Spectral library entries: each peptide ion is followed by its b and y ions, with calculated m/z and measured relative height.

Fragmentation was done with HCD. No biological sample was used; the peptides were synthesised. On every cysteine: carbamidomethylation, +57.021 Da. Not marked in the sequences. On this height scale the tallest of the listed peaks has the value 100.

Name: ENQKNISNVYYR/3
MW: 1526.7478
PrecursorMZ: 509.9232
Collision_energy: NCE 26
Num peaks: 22
175.119 6 y1
244.093 3 b2
251.126 3 y3²⁺
300.661 4 y4²⁺
338.182 29 y2
357.682 1 y5²⁺
364.190 2 b6²⁺
407.706 1 b7²⁺
464.728 1 b8²⁺
501.246 100 y3
578.809 7 y9²⁺
600.314 34 y4
614.289 9 b5
642.838 4 y10²⁺
699.860 3 y11²⁺
714.357 62 y5
727.373 6 b6
801.389 31 y6
814.405 3 b7
914.473 2 y7
928.448 5 b8
1028.516 3 y8

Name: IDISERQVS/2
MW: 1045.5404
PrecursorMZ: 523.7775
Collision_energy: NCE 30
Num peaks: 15
106.050 6 y1
205.118 4 y2
229.118 65 b2
342.202 7 b3
409.722 10 y7²⁺
421.722 13 b7²⁺
429.234 3 b4
489.278 11 y4
618.321 19 y5
705.353 100 y6
714.378 8 b6
818.437 72 y7
842.437 26 b7
933.464 64 y8
941.505 3 b8

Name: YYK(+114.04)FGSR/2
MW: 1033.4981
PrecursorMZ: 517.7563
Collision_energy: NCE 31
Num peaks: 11
175.119 10 y1
262.151 3 y2
319.172 21 y3
327.134 6 b2
354.693 11 y5²⁺
436.225 21 y6²⁺
466.241 73 y4
569.272 16 b3
708.379 100 y5
716.340 2 b4
871.442 35 y6

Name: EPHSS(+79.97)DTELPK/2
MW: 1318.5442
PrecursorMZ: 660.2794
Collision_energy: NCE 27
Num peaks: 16
147.113 5 y1
244.166 74 y2
357.250 13 y3
364.162 6 b3
451.194 3 b4
486.292 3 y4
547.232 100 y9²⁺
587.340 7 y5
595.758 33 y10²⁺
702.367 4 y6
834.267 3 b7
869.365 3 y7
956.397 8 y8
963.309 3 b8
1076.393 9 b9
1093.456 4 y9

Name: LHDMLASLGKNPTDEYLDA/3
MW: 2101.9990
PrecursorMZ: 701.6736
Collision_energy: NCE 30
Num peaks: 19
205.082 98 y2
251.150 44 b2
318.166 17 y3
366.177 29 b3
384.689 6 b7²⁺
481.229 3 y4
497.218 32 b4
590.811 12 b11²⁺
610.302 37 b5
681.339 48 b6
689.861 15 b13²⁺
747.375 32 b14²⁺
768.371 30 b7
803.902 9 y15²⁺
811.896 100 b15²⁺
881.455 27 b8
893.427 47 b16²⁺
938.476 18 b9
1180.614 10 b11

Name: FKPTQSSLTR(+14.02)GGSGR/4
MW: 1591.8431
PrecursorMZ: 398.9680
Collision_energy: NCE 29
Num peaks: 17
175.119 4 y1
276.171 8 b2
301.668 1 b5²⁺
302.170 3 y6²⁺
352.694 35 y7²⁺
376.194 1 y4
409.236 40 y8²⁺
425.567 4 b12³⁺
433.215 13 y5
439.901 4 y13³⁺
452.752 58 y9²⁺
482.599 6 y14³⁺
496.268 100 y10²⁺
560.297 10 y11²⁺
610.821 12 y12²⁺
637.846 1 b12²⁺
659.347 8 y13²⁺